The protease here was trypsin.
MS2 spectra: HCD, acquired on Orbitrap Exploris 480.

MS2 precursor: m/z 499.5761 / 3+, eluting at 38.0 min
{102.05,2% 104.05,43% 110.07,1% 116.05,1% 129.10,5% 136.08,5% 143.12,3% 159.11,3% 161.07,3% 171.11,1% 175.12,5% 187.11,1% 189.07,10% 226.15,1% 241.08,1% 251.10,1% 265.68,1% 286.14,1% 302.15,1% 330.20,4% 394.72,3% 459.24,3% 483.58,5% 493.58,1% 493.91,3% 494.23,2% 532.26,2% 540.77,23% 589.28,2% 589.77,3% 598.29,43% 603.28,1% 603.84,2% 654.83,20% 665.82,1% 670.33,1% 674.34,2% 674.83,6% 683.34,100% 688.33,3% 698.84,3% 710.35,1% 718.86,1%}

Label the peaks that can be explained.
175.12,y1+
265.68,y4++
330.20,y5++
394.72,y6++
459.24,y7++
540.77,y8++
598.29,y9++
654.83,y10++
683.34,y11++
189.07,b2+
302.15,b3+
532.26,y8-NH3++
589.28,y9-H2O++
589.77,y9-NH3++
674.34,y11-H2O++
674.83,y11-NH3++
161.07,a2+
143.12,internal GI-CO
171.11,internal GI
286.14,internal GID
102.05,E immonium
104.05,M immonium
136.08,Y immonium

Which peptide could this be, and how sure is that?
* MGIDYEEERKAR, 99%

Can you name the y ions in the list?
y1, y4, y5, y6, y7, y8, y9, y10 and y11.